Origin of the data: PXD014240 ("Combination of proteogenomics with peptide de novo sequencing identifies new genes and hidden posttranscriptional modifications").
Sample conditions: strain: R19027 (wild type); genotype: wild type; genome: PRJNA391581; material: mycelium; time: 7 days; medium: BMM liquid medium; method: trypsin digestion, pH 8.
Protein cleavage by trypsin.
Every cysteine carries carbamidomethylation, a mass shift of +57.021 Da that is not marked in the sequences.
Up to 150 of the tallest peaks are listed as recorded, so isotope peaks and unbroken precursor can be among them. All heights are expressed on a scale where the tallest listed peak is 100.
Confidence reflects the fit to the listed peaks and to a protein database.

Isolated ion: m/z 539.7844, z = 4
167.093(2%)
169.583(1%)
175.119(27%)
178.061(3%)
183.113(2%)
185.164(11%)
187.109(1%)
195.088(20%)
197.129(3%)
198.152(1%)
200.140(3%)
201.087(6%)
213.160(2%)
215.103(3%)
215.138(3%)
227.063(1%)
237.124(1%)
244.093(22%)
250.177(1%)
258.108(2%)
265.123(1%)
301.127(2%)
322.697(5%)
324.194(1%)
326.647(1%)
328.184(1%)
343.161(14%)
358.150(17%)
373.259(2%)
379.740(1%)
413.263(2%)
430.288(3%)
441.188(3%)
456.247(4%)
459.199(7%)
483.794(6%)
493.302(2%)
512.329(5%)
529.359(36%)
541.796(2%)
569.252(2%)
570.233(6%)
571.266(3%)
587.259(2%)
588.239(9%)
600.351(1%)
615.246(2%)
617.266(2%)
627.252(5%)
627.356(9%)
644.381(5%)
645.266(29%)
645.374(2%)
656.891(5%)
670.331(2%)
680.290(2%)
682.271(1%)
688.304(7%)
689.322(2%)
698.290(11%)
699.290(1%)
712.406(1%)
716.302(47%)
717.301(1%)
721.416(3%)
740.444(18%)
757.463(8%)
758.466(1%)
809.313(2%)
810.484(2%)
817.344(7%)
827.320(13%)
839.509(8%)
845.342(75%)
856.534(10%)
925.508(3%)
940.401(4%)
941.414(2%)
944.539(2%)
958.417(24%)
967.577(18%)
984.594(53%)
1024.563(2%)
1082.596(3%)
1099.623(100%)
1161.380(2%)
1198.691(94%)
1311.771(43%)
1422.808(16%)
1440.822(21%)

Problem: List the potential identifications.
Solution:
1) GHYTEGAELVDQVLDVVRR (confidence 0.95)

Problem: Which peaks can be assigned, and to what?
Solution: 175.12 y1; 430.29 y3; 529.36 y4; 644.38 y5; 322.70 y5++; 757.46 y6; 856.53 y7; 984.59 y8; 1099.62 y9; 1198.69 y10; 1311.77 y11; 1440.82 y12; 195.09 b2; 358.15 b3; 459.20 b4; 588.24 b5; 645.27 b6; 716.30 b7; 845.34 b8; 958.42 b9; 413.26 y3-NH3; 512.33 y4-NH3; 627.36 y5-NH3; 740.44 y6-NH3; 839.51 y7-NH3; 967.58 y8-NH3; 483.79 y8-H2O++; 1082.60 y9-NH3; 541.80 y9-NH3++; 1422.81 y12-H2O; 712.41 y12-NH3++; 441.19 b4-H2O; 570.23 b5-H2O; 627.25 b6-H2O; 698.29 b7-H2O; 827.32 b8-H2O; 940.40 b9-H2O; 167.09 a2; 617.27 a6; 688.30 a7; 817.34 a8; 185.16 int. LV-CO; 187.11 int. VD-CO; 201.09 int. AE; 213.16 int. LV; 215.10 int. VD; 244.09 int. DQ; 258.11 int. EGA; 301.13 int. HY; 328.18 int. LVD; 343.16 int. VDQ; 456.25 int. LVDQ; 699.29 b7-H2O 13C; 717.30 b7 13C; 758.47 y6 13C